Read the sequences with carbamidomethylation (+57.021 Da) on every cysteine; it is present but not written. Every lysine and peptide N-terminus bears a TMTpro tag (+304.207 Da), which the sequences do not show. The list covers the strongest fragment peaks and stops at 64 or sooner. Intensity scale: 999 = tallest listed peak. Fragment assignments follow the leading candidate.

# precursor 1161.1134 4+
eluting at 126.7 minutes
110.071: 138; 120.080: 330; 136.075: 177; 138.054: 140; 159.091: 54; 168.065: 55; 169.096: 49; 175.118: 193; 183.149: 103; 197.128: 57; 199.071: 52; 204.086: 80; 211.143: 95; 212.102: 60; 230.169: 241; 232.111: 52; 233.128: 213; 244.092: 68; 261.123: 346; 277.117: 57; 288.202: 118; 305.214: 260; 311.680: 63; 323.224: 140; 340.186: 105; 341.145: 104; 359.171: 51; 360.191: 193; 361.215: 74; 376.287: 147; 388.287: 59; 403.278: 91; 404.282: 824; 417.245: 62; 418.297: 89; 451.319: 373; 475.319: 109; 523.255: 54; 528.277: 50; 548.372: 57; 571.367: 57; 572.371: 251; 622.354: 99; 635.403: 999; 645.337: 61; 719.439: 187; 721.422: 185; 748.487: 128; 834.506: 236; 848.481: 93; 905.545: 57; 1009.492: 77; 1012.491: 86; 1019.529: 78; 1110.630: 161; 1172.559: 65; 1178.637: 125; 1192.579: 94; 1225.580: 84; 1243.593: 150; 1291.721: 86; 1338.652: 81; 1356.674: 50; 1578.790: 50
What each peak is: 451.319 is y1 +K, 635.403 is y3 +PS, 748.487 is y4 +I, 475.319 is b2 +GI, 622.354 is b3 +M(+15.99), 721.422 is b4 +V, 834.506 is b5 +L, 905.545 is b6 +A, 1178.637 is b9 +GDT, 1291.721 is b10 +L, 244.092 is int(AGD), 340.186 is int(PIE), 360.191 is int(IM(+15.99)V), 523.255 is int(PYVY), 110.071 is H immonium, 136.075 is Y immonium, 305.214 is intact tag
Candidates, best first:
1. GIM(+15.99)VLAGDTLPIEVYCHLPVLCEDQNLPYVYIPSK (confidence 90%)
Modified residues: oxidation on M3
Precursor mass error: +0.3 ppm
Bond coverage: 10 of 34

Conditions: The sample was obtained from Mus musculus. Conditions of this sample: material: chondrocytes; extract: total protein (unenriched); fraction: 10. The enzyme used for digestion was trypsin. Instrument for these spectra: Orbitrap Fusion Lumos.